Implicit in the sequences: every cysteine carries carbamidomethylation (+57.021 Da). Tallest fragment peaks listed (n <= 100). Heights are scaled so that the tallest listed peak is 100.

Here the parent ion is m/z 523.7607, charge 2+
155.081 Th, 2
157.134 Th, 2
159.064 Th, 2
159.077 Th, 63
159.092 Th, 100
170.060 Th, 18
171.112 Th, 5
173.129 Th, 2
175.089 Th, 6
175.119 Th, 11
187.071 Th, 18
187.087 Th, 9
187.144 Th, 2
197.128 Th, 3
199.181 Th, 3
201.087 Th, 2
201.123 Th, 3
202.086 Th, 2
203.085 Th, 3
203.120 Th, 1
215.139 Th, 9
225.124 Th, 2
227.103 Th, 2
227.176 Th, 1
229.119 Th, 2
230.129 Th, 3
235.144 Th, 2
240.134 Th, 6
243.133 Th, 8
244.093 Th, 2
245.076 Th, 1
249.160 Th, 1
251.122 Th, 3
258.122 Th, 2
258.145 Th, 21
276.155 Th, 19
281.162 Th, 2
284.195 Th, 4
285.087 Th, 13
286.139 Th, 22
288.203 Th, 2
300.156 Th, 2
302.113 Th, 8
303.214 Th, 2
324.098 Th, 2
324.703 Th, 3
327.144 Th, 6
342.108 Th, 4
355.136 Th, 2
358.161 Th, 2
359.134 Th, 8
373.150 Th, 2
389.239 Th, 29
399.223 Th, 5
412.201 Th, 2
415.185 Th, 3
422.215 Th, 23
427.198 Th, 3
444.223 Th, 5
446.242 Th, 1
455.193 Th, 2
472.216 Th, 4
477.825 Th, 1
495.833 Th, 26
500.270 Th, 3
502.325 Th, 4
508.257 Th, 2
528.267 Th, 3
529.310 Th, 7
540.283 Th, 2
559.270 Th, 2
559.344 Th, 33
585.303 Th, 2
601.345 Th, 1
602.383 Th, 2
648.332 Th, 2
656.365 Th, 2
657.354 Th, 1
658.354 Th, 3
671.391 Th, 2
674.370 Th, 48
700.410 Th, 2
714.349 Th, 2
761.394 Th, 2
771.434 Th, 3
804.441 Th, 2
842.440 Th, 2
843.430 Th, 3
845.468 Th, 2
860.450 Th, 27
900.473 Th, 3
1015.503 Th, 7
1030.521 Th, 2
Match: DAWDGILEK (prob. 99%)
Calculated mass: 1045.5080 Da
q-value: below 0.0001
Protein: Molybdenum cofactor biosynthesis protein B (SPO0291, Q5LX71)
Fragment ions: a2 159.077; W immonium 159.092; internal GI 171.112; b2 187.071; internal IL-CO 199.181; internal LE-CO 215.139; internal LE-H2O 225.124; internal IL 227.176; internal AW-CO 230.129; internal LE 243.133; internal AW 258.122; y2-H2O 258.145; y2 276.155; internal GIL 284.195; internal DGI 286.139; internal WD 302.113; b3-H2O 355.136; internal WDG 359.134; b3 373.150; y3 389.239; internal DGIL 399.223; y7-NH3++ 422.215; internal WDGI 472.216; y4 502.325; y5 559.344; y6-H2O 656.365; y6 674.370; y7-H2O 842.440; y7-NH3 843.430; y7 860.450

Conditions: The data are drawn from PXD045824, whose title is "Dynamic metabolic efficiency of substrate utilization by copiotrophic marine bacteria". Organisms in this study: Alteromonas macleodii and Ruegeria pomeroyi DSS-3. Experimental condition: strain: DSS-3; material: cells; medium: acetate. Protein digestion was performed with trypsin. The instrument was Orbitrap Fusion.